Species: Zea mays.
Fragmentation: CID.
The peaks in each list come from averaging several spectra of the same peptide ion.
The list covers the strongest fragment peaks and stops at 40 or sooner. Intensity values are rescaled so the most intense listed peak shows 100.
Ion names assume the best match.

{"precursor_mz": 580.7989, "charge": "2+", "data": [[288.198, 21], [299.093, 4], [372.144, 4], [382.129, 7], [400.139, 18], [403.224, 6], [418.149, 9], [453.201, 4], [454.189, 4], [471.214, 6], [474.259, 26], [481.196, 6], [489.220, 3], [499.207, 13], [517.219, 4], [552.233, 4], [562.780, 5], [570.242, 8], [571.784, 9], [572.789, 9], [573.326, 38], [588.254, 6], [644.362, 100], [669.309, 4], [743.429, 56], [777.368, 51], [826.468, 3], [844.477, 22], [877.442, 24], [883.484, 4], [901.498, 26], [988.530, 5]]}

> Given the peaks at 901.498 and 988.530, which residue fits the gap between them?
Gap: 87.032 | Match: serine (S) | Residue mass: 87.032

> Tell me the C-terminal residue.
Arginine (R)

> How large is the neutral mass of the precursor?
The value is 1159.583 Da, the product of (m/z − 1.00728) and 2.

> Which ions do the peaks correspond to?
288.198	y2+
403.224	y3+
474.259	y4+
573.326	y5+
644.362	y6+
743.429	y7+
844.477	y8+
901.498	y9+
988.530	y10+
418.149	b5+
517.219	b6+
588.254	b7+
826.468	y8-H2O+
883.484	y9-H2O+
299.093	b4-H2O+
400.139	b5-H2O+
499.207	b6-H2O+
570.242	b7-H2O+
669.309	b8-H2O+
489.220	a6+
571.784	precursor-H2O++

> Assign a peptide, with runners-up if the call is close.
DGSGTVAVADLR (99%)